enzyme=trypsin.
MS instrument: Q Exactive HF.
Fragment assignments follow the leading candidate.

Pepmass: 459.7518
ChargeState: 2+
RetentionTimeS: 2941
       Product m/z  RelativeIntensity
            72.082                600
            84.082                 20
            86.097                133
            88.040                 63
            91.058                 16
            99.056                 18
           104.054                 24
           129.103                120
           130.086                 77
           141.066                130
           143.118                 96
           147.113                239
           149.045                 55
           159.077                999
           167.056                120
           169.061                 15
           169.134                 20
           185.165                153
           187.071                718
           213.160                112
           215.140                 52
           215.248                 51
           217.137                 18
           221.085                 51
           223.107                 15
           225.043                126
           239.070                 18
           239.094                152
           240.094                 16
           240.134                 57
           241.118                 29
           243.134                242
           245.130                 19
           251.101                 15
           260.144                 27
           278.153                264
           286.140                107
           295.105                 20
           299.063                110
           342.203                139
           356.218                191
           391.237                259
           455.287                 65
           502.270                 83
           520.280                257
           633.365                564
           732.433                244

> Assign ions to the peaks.
159.077 -> a2 | 187.071 -> b2 | 72.082 -> imm(V) | 633.365 -> y5 | 278.153 -> y2 | 391.237 -> y3 | 520.280 -> y4 | 732.433 -> y6 | 243.134 -> int LE | 147.113 -> y1 | 356.218 -> int LEL | 185.165 -> int VL-CO | 342.203 -> int VLE | 86.097 -> imm(L/I) | 129.103 -> y1-H2O | 213.160 -> int VL | 286.140 -> b3 | 502.270 -> y4-H2O | 130.086 -> y1-NH3 | 455.287 -> int VLEL | 88.040 -> a1 | 215.140 -> int LE-CO | 260.144 -> y2-H2O | 104.054 -> imm(M) | 84.082 -> imm(K-NH3) | 245.130 -> int LM | 217.137 -> int LM-CO | 169.061 -> b2-H2O

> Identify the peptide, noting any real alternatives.
#1 DAVLELMK | 99%

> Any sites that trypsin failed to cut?
None were missed.

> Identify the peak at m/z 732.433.
m/z 732.433: y6, the last 6 residues (VLELMK), charge 1+.

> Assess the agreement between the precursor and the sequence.
theoretical_mz=459.7519; error=-0.2 ppm.

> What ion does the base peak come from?
m/z 159.077 is assigned as a2, that is, the first 2 residues (DA), charge 1+, minus CO.